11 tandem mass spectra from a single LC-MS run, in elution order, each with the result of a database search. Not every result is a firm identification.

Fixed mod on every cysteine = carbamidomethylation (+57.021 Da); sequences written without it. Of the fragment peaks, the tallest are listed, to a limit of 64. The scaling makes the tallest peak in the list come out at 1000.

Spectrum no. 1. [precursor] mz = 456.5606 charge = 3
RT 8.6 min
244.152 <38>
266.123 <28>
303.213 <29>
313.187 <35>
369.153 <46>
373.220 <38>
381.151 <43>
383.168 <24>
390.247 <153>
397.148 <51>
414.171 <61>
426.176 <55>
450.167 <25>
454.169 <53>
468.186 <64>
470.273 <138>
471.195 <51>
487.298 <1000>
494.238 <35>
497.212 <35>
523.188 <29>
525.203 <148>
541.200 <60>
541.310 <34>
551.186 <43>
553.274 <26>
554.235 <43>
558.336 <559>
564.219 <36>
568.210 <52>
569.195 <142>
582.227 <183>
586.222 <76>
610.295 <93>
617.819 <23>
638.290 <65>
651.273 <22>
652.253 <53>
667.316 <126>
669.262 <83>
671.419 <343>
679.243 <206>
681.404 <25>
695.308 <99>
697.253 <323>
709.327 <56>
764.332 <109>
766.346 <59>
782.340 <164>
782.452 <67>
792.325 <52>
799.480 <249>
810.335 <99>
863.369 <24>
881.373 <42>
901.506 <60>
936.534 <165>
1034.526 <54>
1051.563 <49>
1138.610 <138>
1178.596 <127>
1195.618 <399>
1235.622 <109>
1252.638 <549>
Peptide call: N[Deamidated]GGSDHQIAPSKR
Estimated confidence: confident
Not ruled out: none
Molecular formula: C55H90N20O21
Measured neutral mass: 1366.660 Da
Order not fixed by the main ion series: G3-S4, K12-R13
Ions assigned: 244.15 (y4²⁺), 266.12 (int HQ), 303.21 (y2), 313.19 (int QIA), 373.22 (y3-NH3), 381.15 (int DHQ), 390.25 (y3), 397.15 (int GSDH), 468.19 (int SDHQ), 470.27 (y4-NH3), 487.30 (y4), 494.24 (int DHQI), 541.20 (a6), 541.31 (y5-NH3), 551.19 (b6-H2O), 558.34 (y5), 569.20 (b6), 617.82 (y12-H2O²⁺), 669.26 (a7), 671.42 (y6), 679.24 (b7-H2O), 697.25 (b7), 782.34 (a8), 782.45 (y7-NH3), 792.33 (b8-H2O), 799.48 (y7), 810.34 (b8), 863.37 (b9-H2O), 881.37 (b9), 936.53 (y8), 1051.56 (y9), 1178.60 (y11-NH3), 1195.62 (y11), 1235.62 (y12-NH3), 1252.64 (y12)

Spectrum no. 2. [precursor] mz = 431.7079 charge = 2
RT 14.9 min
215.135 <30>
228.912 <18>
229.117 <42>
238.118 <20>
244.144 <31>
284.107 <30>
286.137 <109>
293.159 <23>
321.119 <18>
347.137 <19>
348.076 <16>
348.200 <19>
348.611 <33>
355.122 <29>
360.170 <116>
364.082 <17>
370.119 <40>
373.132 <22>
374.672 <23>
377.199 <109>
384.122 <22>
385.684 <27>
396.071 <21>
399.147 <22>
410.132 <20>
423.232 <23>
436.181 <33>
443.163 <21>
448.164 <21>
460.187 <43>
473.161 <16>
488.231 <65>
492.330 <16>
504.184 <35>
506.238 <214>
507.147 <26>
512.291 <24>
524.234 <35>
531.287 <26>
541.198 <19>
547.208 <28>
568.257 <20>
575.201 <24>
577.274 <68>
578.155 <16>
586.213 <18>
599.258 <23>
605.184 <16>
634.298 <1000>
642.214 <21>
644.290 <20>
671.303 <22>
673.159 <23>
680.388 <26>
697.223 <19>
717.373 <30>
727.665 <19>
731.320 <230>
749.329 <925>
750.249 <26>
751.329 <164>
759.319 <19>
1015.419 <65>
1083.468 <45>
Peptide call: LN[Deamidated]GAEMAR
Estimated confidence: confident
Not ruled out: none
Molecular formula: C34H59N11O13S
From protein: Small ribosomal subunit protein uS3 (rpsC, A5FMZ4)
Species: Flavobacterium johnsoniae
Measured neutral mass: 861.401 Da
Order not fixed by the main ion series: M6-R8
Ions assigned: 229.12 (b2), 286.14 (b3), 360.17 (y3-NH3), 373.13 (int N[Deamidated]GAE), 377.20 (y3), 488.23 (y4-H2O), 506.24 (y4), 577.27 (y5), 599.26 (b6-H2O), 634.30 (y6), 731.32 (y7-H2O), 749.33 (y7)

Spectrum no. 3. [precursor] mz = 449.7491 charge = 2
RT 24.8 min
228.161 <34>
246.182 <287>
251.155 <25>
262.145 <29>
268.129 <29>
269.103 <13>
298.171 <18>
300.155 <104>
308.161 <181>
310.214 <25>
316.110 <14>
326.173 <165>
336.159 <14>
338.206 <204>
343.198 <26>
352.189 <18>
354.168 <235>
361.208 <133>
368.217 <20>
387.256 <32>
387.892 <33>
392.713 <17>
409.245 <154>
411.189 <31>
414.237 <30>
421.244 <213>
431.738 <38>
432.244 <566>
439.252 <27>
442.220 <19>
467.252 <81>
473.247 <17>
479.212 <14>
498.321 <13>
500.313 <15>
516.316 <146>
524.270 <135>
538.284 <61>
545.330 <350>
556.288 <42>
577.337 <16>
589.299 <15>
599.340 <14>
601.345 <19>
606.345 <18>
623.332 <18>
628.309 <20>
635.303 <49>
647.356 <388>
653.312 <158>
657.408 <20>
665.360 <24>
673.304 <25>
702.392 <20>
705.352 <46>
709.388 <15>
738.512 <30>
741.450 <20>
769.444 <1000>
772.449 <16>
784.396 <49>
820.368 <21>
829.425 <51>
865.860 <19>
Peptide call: EQ[Ammonia-loss]LIADVK
Estimated confidence: possible
Not ruled out: none
Measured neutral mass: 897.484 Da
Ions assigned: 246.18 (y2), 300.16 (int IAD), 326.17 (a3), 336.16 (b3-H2O), 338.21 (int Q[Ammonia-loss]LI), 343.20 (y3-H2O), 354.17 (b3), 361.21 (y3), 409.25 (int Q[Ammonia-loss]LIA), 414.24 (y4-H2O), 432.24 (y4), 439.25 (a4), 467.25 (b4), 538.28 (b5), 545.33 (y5), 635.30 (b6-H2O), 653.31 (b6), 769.44 (y7)

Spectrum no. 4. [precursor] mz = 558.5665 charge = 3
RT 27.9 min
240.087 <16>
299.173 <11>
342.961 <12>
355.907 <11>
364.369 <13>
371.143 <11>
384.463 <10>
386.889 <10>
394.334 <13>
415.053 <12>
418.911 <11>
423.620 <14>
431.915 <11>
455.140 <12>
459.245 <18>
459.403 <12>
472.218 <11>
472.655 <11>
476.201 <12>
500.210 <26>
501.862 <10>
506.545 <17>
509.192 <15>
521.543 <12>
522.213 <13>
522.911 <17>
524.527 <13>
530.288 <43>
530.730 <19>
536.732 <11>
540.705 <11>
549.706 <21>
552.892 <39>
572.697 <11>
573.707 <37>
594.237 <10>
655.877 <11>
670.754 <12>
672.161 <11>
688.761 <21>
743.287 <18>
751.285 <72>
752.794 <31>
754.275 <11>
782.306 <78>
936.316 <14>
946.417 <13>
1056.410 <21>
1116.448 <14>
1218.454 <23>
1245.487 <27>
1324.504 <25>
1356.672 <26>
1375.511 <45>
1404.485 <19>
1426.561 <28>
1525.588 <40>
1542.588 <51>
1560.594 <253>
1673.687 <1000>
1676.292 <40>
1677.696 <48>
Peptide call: IGQMENNFGDAHFR, carrying a calcium ion in place of two protons (+37.947 Da) at an undetermined site
Estimated confidence: possible
Not ruled out: none
Measured neutral mass: 1672.678 Da
Ions assigned: 299.17 (b3), 459.25 (y3), 501.86 (y12³⁺), 530.29 (y4), 530.73 (y9-NH3²⁺), 552.89 (parent-NH3³⁺), 743.29 (y12-H2O²⁺), 946.42 (y8-NH3), 1375.51 (y11), 1542.59 (y13-H2O), 1560.59 (y13), 1673.69 (parent)

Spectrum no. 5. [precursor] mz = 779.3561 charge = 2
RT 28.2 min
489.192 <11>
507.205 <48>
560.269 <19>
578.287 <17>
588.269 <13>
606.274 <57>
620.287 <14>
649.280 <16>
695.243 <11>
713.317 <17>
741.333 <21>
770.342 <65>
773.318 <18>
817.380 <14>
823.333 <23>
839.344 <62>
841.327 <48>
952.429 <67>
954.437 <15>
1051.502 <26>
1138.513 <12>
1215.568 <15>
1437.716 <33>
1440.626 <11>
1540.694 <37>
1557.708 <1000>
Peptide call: unknown
Measured neutral mass: 1556.698 Da

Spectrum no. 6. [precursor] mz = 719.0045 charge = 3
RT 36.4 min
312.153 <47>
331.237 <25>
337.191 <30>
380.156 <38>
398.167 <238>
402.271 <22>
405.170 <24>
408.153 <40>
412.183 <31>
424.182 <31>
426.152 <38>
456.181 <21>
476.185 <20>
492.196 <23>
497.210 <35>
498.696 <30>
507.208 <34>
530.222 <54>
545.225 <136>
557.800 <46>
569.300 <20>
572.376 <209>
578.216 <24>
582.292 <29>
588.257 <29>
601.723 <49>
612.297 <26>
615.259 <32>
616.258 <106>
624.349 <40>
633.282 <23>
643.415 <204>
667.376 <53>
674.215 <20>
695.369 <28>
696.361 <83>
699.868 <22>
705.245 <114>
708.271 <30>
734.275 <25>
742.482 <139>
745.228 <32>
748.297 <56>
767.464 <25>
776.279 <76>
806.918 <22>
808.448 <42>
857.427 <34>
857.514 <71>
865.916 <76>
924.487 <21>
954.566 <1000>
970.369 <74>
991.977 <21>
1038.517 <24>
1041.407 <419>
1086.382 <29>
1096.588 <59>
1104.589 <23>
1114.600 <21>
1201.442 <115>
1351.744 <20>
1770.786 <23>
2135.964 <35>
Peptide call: DGD[Dehydrated]GVADKDDACPDVAGLAALK
Estimated confidence: unlikely
Not ruled out: none
Measured neutral mass: 2153.992 Da
Ions assigned: 312.15 (int PDV), 331.24 (y3), 402.27 (y4), 408.15 (b5-H2O), 557.80 (y11²⁺), 572.38 (y6), 643.42 (y7), 742.48 (y8), 857.51 (y9), 954.57 (y10), 970.37 (b10), 991.98 (y20²⁺), 1041.41 (b11), 1096.59 (y11-H2O), 1114.60 (y11), 1201.44 (b12)

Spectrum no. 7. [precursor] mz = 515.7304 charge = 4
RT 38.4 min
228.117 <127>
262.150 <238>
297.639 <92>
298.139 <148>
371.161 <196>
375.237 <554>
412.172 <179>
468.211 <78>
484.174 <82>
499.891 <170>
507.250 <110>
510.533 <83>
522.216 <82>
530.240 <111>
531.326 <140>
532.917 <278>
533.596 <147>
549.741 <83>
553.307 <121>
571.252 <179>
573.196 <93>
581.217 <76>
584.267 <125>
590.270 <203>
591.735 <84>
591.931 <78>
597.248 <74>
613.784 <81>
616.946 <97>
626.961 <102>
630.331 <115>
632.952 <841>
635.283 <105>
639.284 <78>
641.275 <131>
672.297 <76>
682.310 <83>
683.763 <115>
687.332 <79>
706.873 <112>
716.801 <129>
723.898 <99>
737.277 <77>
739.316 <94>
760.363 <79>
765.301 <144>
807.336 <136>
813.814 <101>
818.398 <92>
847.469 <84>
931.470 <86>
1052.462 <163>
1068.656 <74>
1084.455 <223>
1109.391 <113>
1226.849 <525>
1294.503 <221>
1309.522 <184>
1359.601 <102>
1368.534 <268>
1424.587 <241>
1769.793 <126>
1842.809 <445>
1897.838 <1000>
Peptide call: YGAGDVHYLDLDGDGVISR, carrying a calcium ion in place of two protons (+37.947 Da) at an undetermined site
Estimated confidence: probable
Not ruled out: none
From protein: SusC-like TonB-dependent receptor (Fjoh_4814, A5FAF5)
Species: Flavobacterium johnsoniae
Measured neutral mass: 2058.892 Da
Ions assigned: 262.15 (y2), 375.24 (y3), 499.89 (y13³⁺), 531.33 (y5), 532.92 (y14³⁺), 571.25 (y15³⁺), 590.27 (y16³⁺), 632.95 (y18³⁺), 672.30 (y12-NH3²⁺), 765.30 (b14²⁺), 818.40 (y8), 931.47 (y9), 1084.46 (y10)

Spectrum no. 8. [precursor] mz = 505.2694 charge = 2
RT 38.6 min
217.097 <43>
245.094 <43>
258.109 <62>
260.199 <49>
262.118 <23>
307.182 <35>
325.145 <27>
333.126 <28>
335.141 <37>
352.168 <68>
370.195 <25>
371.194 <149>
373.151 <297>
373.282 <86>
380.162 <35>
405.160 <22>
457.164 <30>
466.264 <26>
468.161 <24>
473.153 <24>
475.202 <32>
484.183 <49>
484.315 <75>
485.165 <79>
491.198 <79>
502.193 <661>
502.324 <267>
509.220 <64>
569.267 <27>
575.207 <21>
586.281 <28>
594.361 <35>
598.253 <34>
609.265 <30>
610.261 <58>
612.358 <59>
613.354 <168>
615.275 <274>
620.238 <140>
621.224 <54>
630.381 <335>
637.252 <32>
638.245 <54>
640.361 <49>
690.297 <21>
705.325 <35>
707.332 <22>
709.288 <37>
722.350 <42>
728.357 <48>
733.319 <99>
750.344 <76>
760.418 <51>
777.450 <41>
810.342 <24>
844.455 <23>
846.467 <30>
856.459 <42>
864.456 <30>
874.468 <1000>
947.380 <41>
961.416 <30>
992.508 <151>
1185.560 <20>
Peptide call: YS[Dehydrated]FQELIK
Estimated confidence: probable
Not ruled out: none
Molecular formula: C49H72N10O13
Measured neutral mass: 1008.524 Da
Order not fixed by the main ion series: I7-K8
Ions assigned: 260.20 (y2), 307.18 (y5-NH3²⁺), 352.17 (a3), 371.19 (int QEL), 373.28 (y3), 380.16 (b3), 484.32 (y4-H2O), 491.20 (b4-NH3), 502.32 (y4), 609.27 (a5), 613.35 (y5-NH3), 620.24 (b5-NH3), 630.38 (y5), 637.25 (b5), 722.35 (a6), 733.32 (b6-NH3), 750.34 (b6), 760.42 (y6-NH3), 777.45 (y6), 846.47 (y7)

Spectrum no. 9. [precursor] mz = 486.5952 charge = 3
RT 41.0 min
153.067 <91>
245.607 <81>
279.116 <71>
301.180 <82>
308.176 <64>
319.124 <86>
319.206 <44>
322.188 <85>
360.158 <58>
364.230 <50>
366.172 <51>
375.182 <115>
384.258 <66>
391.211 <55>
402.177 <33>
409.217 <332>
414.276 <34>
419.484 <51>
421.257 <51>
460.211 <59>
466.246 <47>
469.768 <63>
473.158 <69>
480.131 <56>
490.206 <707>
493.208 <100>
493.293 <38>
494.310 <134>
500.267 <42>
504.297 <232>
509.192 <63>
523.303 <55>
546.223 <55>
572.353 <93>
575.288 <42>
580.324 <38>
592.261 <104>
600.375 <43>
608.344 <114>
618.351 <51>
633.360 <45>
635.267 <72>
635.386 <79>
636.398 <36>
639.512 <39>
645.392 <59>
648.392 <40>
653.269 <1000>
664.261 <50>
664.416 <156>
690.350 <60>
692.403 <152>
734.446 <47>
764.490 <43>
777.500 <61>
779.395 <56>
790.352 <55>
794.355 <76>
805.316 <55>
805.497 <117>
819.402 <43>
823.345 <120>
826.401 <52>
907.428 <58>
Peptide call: IHASILGLYDS[Dehydrated]MR
Estimated confidence: likely
Not ruled out: IHASILGLYD[Dehydrated]SMR - unlikely
The site of the modification is ambiguous.
Measured neutral mass: 1456.764 Da
Ions assigned (best match): 245.61 (y4²⁺), 322.19 (b3), 375.18 (y3), 391.21 (b4-H2O), 409.22 (b4), 490.21 (y4), 504.30 (b5-H2O), 635.27 (y5-H2O), 635.39 (b6), 653.27 (y5), 664.42 (a7), 692.40 (b7), 777.50 (a8), 805.50 (b8)

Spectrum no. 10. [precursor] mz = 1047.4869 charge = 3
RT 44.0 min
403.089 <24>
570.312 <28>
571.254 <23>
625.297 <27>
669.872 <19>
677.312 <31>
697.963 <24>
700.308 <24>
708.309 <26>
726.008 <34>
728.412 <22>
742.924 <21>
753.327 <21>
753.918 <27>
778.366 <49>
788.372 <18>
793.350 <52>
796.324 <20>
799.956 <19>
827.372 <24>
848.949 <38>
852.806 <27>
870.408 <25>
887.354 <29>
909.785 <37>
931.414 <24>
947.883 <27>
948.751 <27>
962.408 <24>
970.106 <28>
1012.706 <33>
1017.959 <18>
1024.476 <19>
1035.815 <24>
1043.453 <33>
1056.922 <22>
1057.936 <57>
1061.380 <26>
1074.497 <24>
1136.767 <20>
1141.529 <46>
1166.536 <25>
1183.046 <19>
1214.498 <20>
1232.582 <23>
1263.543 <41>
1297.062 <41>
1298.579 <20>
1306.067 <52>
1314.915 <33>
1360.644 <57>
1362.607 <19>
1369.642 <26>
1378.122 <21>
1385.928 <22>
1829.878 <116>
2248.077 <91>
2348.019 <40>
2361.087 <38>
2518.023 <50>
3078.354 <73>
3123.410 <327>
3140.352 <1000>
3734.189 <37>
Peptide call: WAADSYVTTN[Ammonia-loss]GLPIQQTGNSQFTGDDTAAK
Estimated confidence: unlikely
Not ruled out: WAADSYVTTNGLPIQQTGN[Ammonia-loss]SQFTGDDTAAK - unlikely; WAADSYVTTNGLPIQQ[Ammonia-loss]TGNSQFTGDDTAAK - unlikely; WAADSYVTTNGLPIQ[Ammonia-loss]QTGNSQFTGDDTAAK - unlikely
The site of the modification is ambiguous.
Measured neutral mass: 3139.439 Da
Ions assigned (best match): 677.31 (y7), 778.37 (y8), 793.35 (b7), 931.41 (y18-NH3²⁺), 1829.88 (b17)

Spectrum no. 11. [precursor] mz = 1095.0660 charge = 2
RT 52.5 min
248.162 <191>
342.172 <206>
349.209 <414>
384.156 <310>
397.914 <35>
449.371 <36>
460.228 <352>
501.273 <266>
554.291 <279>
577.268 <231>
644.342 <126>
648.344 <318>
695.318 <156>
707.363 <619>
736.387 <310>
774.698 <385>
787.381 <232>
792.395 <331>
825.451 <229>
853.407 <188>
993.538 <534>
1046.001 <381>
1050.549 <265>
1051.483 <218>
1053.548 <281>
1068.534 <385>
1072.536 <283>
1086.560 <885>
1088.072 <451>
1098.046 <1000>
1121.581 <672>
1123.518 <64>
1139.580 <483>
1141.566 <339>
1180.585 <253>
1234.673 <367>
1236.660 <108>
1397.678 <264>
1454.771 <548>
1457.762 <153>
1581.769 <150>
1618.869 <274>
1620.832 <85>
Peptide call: GATASALYGYLAGN[Deamidated]GVLM[Oxidation]ITTK
Estimated confidence: likely
Not ruled out: none
Measured neutral mass: 2188.117 Da
Ions assigned: 248.16 (y2), 349.21 (y3), 384.16 (int YGY), 554.29 (b7-H2O), 792.40 (b9), 993.54 (y9), 1050.55 (y10), 1068.53 (b11), 1086.56 (parent-NH3²⁺), 1121.58 (y11), 1139.58 (b12), 1234.67 (y12), 1454.77 (y14)

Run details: This one is from Flavobacterium johnsoniae. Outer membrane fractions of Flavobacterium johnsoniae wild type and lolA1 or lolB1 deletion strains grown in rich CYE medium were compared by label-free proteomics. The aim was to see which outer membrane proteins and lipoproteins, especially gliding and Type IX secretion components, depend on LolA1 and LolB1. enzyme=trypsin. Acquired on timsTOF Pro.